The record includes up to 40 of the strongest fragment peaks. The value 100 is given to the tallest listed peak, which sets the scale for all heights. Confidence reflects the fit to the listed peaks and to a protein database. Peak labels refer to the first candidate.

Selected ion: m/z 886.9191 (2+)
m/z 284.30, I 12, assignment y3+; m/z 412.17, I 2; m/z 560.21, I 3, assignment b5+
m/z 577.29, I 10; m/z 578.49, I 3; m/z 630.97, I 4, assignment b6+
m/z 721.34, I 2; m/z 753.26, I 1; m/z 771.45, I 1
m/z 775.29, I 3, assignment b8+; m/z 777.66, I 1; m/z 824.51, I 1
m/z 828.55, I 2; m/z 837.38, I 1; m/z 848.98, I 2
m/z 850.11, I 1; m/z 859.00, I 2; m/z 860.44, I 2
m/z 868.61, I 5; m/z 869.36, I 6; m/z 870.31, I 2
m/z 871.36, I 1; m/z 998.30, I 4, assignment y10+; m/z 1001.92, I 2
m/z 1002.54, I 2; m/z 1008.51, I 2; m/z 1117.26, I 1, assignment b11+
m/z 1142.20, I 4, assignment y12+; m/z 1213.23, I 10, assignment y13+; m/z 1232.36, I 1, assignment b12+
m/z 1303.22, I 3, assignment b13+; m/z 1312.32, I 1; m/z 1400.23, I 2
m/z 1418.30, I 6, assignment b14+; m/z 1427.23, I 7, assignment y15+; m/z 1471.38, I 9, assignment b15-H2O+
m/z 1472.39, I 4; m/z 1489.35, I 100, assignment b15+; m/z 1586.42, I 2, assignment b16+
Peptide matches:
  FVVDVAGSNIDDADAPPA	near certain
Mods: none | Formula: C77H117N19O29 | Monoisotopic mass: 1771.8265 Da | Error: -1.6 ppm | Intensity explained: 74% | Backbone bonds with an ion: 10 of 17 | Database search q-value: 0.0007 | Neutral mass: 1771.824 Da

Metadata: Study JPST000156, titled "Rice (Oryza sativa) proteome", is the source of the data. Sample species: Oryza sativa. Conditions of this sample: material: undifferentiated cultured cells; extract: tryptic digest; fraction: SCX flow-through. Digestion protease: trypsin. Fragmentation was carried out by CID, with LTQ Orbitrap as the instrument. Fragments were measured at unit resolution, so match them within 0.5 m/z.